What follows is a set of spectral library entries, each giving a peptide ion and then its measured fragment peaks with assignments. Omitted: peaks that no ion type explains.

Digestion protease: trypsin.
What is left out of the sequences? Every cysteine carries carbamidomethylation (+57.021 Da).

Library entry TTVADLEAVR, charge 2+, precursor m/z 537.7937
143.118 10 internal-VA-28
171.113 10 internal-VA
173.129 19 internal-TV-28
175.107 44 a2
175.120 23 y1
185.092 56 b2-18
201.123 11 internal-TV
203.103 41 b2
243.134 5 internal-LE
257.161 4 y2-17
274.188 4 y2
284.160 27 b3-18
286.140 7 internal-VAD
328.199 5 y3-17
345.225 21 y3
429.200 8 internal-ADLE
474.268 16 y4
587.352 57 y5
702.378 53 y6
773.415 100 y7
872.483 68 y8
Match probability: 0.99

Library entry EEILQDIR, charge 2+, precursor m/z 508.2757
158.092 7 y1-17
175.119 18 y1
199.180 8 internal-IL-28
227.175 3 internal-IL
231.097 25 a2
241.082 14 b2-18
242.149 3 internal-LQ
244.094 4 internal-QD
259.092 26 b2
288.203 100 y2
354.165 5 b3-18
357.175 5 internal-LQD
372.173 3 b3
403.231 19 y3
470.264 3 internal-ILQD
514.262 7 y4-17
531.287 38 y4
644.372 49 y5
757.455 22 y6
Match probability: 0.99

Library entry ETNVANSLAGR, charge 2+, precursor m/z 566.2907
158.092 3 y1-17
171.112 2 internal-VA
175.119 9 y1
186.087 2 internal-AN
186.123 15 internal-NV-28
198.087 2 internal-TN-18
202.082 2 internal-NS
203.103 8 a2
213.087 16 b2-18
214.118 5 internal-NV
215.114 2 y2-17
216.098 7 internal-TN
231.097 7 b2
232.140 8 y2
255.108 2 internal-ANS-18
273.119 3 internal-ANS
286.151 5 y3-17
303.177 12 y3
315.165 4 internal-TNV
327.130 31 b3-18
345.139 12 b3
386.203 2 internal-TNVA
416.212 3 a4
416.262 7 y4
426.198 9 b4-18
444.209 2 b4
503.293 18 y5
599.326 2 y6-18
600.311 8 y6-17
617.336 40 y6
670.363 3 y7-18
671.348 9 y7-17
688.373 100 y7
787.441 16 y8
884.458 2 y9-17
901.483 18 y9
Match probability: 0.99